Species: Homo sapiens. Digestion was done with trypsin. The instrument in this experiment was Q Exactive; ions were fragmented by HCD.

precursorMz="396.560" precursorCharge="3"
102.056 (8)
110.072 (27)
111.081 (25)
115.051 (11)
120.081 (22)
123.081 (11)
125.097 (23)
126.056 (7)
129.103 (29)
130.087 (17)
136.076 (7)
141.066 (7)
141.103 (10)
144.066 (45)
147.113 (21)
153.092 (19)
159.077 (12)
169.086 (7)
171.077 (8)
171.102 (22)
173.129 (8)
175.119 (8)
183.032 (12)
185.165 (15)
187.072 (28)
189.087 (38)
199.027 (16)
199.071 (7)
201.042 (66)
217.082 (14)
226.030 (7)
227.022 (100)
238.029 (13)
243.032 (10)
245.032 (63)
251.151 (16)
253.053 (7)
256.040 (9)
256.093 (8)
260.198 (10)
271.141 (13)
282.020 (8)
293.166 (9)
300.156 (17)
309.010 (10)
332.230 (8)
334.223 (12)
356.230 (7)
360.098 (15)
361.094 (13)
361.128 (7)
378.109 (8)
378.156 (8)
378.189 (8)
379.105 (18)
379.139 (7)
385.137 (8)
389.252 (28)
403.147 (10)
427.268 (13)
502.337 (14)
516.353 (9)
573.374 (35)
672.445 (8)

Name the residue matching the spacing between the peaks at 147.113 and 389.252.
Observed difference: 242.139. Matching residue: lysine (K) with a diglycine remnant of ubiquitin. Residue mass: 242.138.

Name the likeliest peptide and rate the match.
DTGELVALK[+114.0429]K (prob. 99%)

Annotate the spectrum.
imm E	102.056
y1-H2O	129.103
y1-NH3	130.087
y1	147.113
a2	189.087
b2-H2O	199.071
b2	217.082
b3-H2O	256.093
b4-H2O	385.137
y2	389.252
b4	403.147
y3	502.337
y4	573.374
y5	672.445

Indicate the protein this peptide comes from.
Cyclin-dependent kinase 12 (CDK12, Q9NYV4), residues 748 to 757.

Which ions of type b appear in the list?
b2 and b4.